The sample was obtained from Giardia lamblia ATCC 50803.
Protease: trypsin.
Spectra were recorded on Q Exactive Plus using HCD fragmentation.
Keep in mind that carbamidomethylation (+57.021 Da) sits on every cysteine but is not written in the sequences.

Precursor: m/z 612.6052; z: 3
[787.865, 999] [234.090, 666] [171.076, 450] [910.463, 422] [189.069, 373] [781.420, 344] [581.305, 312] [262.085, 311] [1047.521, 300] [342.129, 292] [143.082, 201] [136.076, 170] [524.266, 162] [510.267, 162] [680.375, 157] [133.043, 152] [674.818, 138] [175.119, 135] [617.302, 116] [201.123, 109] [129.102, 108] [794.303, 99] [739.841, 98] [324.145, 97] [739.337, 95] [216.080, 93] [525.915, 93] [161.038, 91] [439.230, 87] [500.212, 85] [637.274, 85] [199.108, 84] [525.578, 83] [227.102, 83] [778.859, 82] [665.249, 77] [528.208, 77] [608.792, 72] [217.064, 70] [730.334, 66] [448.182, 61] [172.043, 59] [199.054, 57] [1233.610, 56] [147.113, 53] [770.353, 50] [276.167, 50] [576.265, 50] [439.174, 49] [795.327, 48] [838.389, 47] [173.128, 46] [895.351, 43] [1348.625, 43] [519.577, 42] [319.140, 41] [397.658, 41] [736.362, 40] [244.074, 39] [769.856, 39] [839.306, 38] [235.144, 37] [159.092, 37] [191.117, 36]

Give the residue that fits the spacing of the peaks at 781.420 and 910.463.
Gap 129.043: glutamate (E), residue mass 129.043.

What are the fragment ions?
175.12 -> y1 +R, 276.17 -> y2 +T, 439.23 -> y3 +Y, 510.27 -> y4 +A, 581.31 -> y5 +A, 680.38 -> y6 +V, 781.42 -> y7 +T, 910.46 -> y8 +E, 1047.52 -> y9 +H, 524.27 -> y9²⁺, 1233.61 -> y10 +W, 617.30 -> y10²⁺, 1348.63 -> y11 +D, 674.82 -> y11²⁺, 739.34 -> y12²⁺ +E, 787.87 -> y13²⁺ +P, 525.58 -> y13³⁺, 838.39 -> y14²⁺ +T, 262.09 -> b2 +CT, 608.79 -> y10-NH3²⁺, 730.33 -> y12-H2O²⁺, 778.86 -> y13-H2O²⁺, 244.07 -> b2-H2O, 133.04 -> a1, 234.09 -> a2, 143.08 -> AA internal, 173.13 -> TV-CO internal, 199.11 -> TP internal, 201.12 -> TV internal, 227.10 -> PE internal, 324.15 -> WH internal, 342.13 -> PED internal, 439.17 -> DWH internal, 528.21 -> PEDW internal, 136.08 -> immonium Y, 159.09 -> immonium W, 525.92 -> y13³⁺ 13C, 739.84 -> y12²⁺ 13C

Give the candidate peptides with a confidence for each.
CTPEDWHETVAAYTR (prob. 99%)